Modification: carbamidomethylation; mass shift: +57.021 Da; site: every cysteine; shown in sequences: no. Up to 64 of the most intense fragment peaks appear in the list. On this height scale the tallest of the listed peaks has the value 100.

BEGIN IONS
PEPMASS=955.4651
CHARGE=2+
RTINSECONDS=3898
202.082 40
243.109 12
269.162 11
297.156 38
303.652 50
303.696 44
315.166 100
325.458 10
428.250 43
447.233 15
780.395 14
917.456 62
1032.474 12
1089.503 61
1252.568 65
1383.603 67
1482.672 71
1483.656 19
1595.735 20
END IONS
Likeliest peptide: NSIIVMYGDHYGIANSR
P(correct): 99%
Could also be: none
Formula: C83H128N24O26S | Calculated monoisotopic mass: 1908.9152 Da | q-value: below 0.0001 | Order not shown by the fragments: N1-S2, Y11-I13, A14-R17
Fragment matches: b2+ at 202.082, b3-H2O+ at 297.156, b3+ at 315.166, b4+ at 428.250, y4+ at 447.233, y7+ at 780.395, y8+ at 917.456, y9+ at 1032.474, y10+ at 1089.503, y11+ at 1252.568, y12+ at 1383.603, y13+ at 1482.672

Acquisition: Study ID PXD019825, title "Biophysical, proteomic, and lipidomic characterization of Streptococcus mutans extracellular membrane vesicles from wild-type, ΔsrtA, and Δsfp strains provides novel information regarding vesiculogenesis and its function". Sampled organism(s): Streptococcus mutans serotype C. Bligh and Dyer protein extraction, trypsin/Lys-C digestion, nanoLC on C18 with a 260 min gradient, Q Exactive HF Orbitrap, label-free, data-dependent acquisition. Conditions of this sample: material: cytoplasmic membrane; medium: Terleckyj defined medium; genotype: wild type. Digest: trypsin. The mass spectrometer was Q Exactive HF.